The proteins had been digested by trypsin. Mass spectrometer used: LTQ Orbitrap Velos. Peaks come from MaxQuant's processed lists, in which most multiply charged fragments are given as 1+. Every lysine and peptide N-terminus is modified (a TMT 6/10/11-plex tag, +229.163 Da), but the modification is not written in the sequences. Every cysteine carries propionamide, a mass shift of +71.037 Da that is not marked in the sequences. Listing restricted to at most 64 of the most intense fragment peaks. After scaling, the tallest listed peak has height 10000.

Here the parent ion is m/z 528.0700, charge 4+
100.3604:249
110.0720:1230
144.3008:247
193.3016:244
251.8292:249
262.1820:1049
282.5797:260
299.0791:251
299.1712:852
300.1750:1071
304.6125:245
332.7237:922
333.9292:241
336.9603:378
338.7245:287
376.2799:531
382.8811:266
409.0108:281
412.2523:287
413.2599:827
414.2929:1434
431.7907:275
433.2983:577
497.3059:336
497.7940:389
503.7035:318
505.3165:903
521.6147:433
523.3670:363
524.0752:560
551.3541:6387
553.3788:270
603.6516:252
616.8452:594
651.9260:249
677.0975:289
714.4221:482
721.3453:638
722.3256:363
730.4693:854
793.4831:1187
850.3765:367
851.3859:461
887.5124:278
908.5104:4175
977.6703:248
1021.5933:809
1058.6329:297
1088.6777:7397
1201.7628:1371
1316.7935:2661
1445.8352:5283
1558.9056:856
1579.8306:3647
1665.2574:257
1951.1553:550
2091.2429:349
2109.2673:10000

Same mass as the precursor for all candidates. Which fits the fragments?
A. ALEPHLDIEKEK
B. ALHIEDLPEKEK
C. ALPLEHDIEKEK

B fits best. Matched b and y ions stand at 4 for A, 14 for B and 4 for C.

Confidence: 0.99
Identified fragments: {"y1": 376.2799, "y2": 505.3165, "y3++": 431.7907, "y5": 1088.6777, "y6": 1201.7628, "y7": 1316.7935, "y8": 1445.8352, "y9": 1558.9056, "b2": 414.2929, "b3": 551.3541, "b4++": 332.7237, "b5": 793.4831, "b6": 908.5104, "b7": 1021.5933, "y8-H2O++": 714.4221, "p": 2109.2673, "immonium H": 110.0720}